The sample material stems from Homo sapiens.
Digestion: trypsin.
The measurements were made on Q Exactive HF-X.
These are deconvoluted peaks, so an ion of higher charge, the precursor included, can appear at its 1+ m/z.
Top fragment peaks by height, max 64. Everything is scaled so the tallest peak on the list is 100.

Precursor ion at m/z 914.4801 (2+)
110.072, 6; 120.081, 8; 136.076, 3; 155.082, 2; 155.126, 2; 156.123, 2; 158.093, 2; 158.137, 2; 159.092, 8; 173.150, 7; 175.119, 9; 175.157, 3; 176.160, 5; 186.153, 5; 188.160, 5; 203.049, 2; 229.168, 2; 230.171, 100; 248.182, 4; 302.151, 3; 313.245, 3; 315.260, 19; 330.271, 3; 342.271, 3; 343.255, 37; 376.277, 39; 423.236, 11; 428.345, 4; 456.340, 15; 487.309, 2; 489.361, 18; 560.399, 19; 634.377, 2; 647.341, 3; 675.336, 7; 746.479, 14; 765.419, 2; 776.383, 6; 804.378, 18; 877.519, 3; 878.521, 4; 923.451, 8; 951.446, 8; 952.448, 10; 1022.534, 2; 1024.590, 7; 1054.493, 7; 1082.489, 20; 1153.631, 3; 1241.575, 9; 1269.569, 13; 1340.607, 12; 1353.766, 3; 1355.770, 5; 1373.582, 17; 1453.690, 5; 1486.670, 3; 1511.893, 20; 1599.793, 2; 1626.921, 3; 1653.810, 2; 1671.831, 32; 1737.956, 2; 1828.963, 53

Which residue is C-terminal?
Residue: lysine (K).

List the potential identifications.
(+42.01)-C(+57.02)DK(+229.16)EFMWALK(+229.16) - 99%

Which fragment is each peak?
230.171 = intact tag, 376.277 = y1, 1082.489 = b6, 560.399 = y3, 489.361 = y2, 804.378 = b4, 746.479 = y4, 159.092 = Imm-W, 951.446 = b5, 923.451 = a5, 120.081 = Imm-F, 675.336 = b3, 1054.493 = a6, 1024.590 = y6, 776.383 = a4, 877.519 = y5, 1153.631 = y7, 647.341 = a3, 203.049 = b1, 765.419 = int. K(+229.16)EFM, 634.377 = int. K(+229.16)EF

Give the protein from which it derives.
Myotrophin (MTPN, P58546), residues 2 to 11.

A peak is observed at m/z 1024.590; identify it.
The peak at m/z 1024.590 comes from y6, that is, the last 6 residues (FMWALK), charge 1+.

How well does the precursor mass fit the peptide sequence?
With a calculated m/z of 914.4805, the error comes to -0.5 ppm.